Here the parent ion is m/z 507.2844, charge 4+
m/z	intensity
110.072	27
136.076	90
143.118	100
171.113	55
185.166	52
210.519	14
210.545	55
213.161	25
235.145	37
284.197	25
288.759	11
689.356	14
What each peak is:
y6 689.356
b2 +GL 171.113
b3 +L 284.197
a2 143.118
int. LV-28 185.166
int. LV 213.161
H immonium 110.072
Y immonium 136.076
Putative IDs: {"GLLVYPTMVLHLDVGRDK": "60%", "another sequence or form": "40%"}

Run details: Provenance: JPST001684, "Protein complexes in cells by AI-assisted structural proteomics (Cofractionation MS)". Taxon: Bacillus subtilis subsp. subtilis str. 168. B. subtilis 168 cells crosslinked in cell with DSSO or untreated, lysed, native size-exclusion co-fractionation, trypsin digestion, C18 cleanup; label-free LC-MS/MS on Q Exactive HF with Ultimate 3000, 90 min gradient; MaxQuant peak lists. Sample conditions: strain: 168. The sample was digested using trypsin.